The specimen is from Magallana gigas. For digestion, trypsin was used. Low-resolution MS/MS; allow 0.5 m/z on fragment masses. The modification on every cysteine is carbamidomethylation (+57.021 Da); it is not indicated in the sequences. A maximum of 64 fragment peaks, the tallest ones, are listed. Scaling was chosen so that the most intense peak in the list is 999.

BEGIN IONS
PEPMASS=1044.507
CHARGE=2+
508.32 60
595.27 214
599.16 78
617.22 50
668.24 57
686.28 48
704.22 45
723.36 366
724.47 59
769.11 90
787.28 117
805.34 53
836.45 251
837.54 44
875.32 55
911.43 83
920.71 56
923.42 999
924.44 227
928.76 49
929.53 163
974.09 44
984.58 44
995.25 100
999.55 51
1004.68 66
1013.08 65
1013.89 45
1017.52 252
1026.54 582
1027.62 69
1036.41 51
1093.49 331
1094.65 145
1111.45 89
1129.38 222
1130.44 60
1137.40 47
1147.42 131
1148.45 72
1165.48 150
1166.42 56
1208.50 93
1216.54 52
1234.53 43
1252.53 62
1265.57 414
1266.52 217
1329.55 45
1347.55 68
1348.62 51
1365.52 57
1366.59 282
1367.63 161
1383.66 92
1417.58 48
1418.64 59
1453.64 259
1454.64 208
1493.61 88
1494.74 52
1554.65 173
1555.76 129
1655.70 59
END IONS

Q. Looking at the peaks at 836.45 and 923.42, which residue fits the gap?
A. The residue matching the gap of 86.97 is serine (S), residue mass 87.03.

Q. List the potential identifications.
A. {"TETTTTSTGDGISLQSGYLR": "confident"}

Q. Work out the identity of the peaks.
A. y4+ at 508.32, y5+ at 595.27, y6+ at 723.36, y7+ at 836.45, y8+ at 923.42, y9+ at 1036.41, y10+ at 1093.49, y11+ at 1208.50, y12+ at 1265.57, y13+ at 1366.59, y14+ at 1453.64, y15+ at 1554.65, y16+ at 1655.70, y18++ at 929.53, b10+ at 995.25, b12+ at 1165.48, b13+ at 1252.53, b14+ at 1365.52, b15+ at 1493.61, b6-H2O+ at 617.22, b7-H2O+ at 704.22, b8-H2O+ at 805.34, b12-H2O+ at 1147.42, b13-H2O+ at 1234.53, b14-H2O+ at 1347.55, a12+ at 1137.40, y6+ isotope at 724.47, y7+ isotope at 837.54, y8+ isotope at 924.44, y10+ isotope at 1094.65, b12+ isotope at 1166.42, y12+ isotope at 1266.52, y13+ isotope at 1367.63, y14+ isotope at 1454.64, b15+ isotope at 1494.74, y15+ isotope at 1555.76